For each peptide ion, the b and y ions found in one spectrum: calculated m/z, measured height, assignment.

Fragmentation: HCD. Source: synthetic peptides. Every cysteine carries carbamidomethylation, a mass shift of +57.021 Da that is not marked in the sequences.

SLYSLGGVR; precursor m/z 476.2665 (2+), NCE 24
175.119|20 (y(1)),201.123|420 (b(2)),331.209|40 (y(3)),364.187|80 (b(3))
376.208|190 (y(7)++),388.230|380 (y(4)),451.219|40 (b(4)),501.314|220 (y(5))
588.346|570 (y(6)),751.410|1000 (y(7))

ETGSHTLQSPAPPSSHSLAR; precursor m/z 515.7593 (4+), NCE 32
175.119|20 (y(1)),292.169|20 (y(5)++),317.838|70 (y(9)+++),373.868|80 (y(11)+++)
379.201|20 (y(7)++),427.728|190 (y(8)++),446.272|40 (y(4)),476.254|1000 (y(9)++)
511.773|60 (y(10)++),560.299|50 (y(11)++),583.331|20 (y(5)),603.815|40 (y(12)++)
670.363|20 (y(6)),726.342|20 (b(7)),757.395|40 (y(7)),854.448|160 (y(8))
941.432|20 (b(9)),951.501|70 (y(9)),1022.538|10 (y(10))

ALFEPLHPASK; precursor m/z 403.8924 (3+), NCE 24
147.113|20 (y(1)),185.128|230 (b(2)),234.145|30 (y(2)),270.150|30 (y(5)++)
305.182|20 (y(3)),375.219|1000 (y(7)++),402.235|270 (y(4)),439.740|30 (y(8)++)
513.274|170 (y(9)++),539.294|140 (y(5)),569.816|20 (y(10)++),652.378|50 (y(6))
749.430|940 (y(7)),878.473|40 (y(8))

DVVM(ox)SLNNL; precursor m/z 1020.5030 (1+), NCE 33
132.102|10 (y(1)),215.103|450 (b(2)),246.145|80 (y(2)),314.171|1000 (b(3))
360.188|110 (y(3)),461.206|670 (b(4)),473.272|20 (y(4)),548.238|330 (b(5))
560.304|40 (y(5)),661.323|60 (b(6)),707.339|50 (y(6)),775.365|20 (b(7))
806.408|10 (y(7)),889.408|20 (b(8))

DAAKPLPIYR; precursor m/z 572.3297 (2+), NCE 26
175.119|20 (y(1)),187.071|50 (b(2)),258.108|50 (b(3)),386.203|30 (b(4))
443.779|100 (y(7)++),479.298|30 (y(8)++),514.816|80 (y(9)++),548.319|40 (y(4))
596.340|20 (b(6)),661.403|20 (y(5)),758.456|1000 (y(6)),886.551|40 (y(7))
957.588|20 (y(8)),969.540|10 (b(9))

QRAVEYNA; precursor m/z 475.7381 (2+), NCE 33
204.098|100 (y(2)),285.167|50 (b(2)),292.661|60 (b(5)++),356.204|50 (b(3))
455.272|210 (b(4)),584.315|1000 (b(5)),747.378|350 (b(6)),861.421|60 (b(7))

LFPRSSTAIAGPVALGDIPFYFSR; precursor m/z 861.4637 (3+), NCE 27
175.119|40 (y(1)),261.160|80 (b(2)),262.151|70 (y(2)),408.706|90 (y(6)++)
409.219|60 (y(3)),430.735|30 (b(8)++),465.248|20 (y(7)++),487.277|40 (b(9)++)
514.314|20 (b(4)),522.795|40 (b(10)++),551.306|120 (b(11)++),572.283|50 (y(4))
599.833|110 (b(12)++),649.367|250 (b(13)++),684.885|250 (b(14)++),719.351|50 (y(5))
741.393|70 (y(13)++),769.938|20 (b(16)++),789.425|20 (b(7)),816.404|1000 (y(6))
827.452|80 (b(17)++),860.462|160 (b(8)),861.964|120 (y(16)++),883.994|10 (b(18)++)
897.483|30 (y(17)++),929.488|280 (y(7)),973.547|290 (b(9)),1044.515|70 (y(8))
1044.584|290 (b(10)),1101.536|760 (y(9)),1113.089|10 (y(21)++),1161.616|50 (y(22)++)
1204.636|20 (b(23)++),1214.620|380 (y(10)),1285.658|210 (y(11)),1297.726|80 (b(13))
1368.763|80 (b(14)),1384.726|30 (y(12)),1481.779|40 (y(13)),1538.800|30 (y(14))
1653.896|20 (b(17)),1766.980|20 (b(18))

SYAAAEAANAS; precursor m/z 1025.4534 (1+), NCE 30
322.140|1000 (b(3)),393.177|580 (b(4)),464.214|640 (b(5)),593.257|410 (b(6))
664.294|640 (b(7)),920.411|910 (b(10))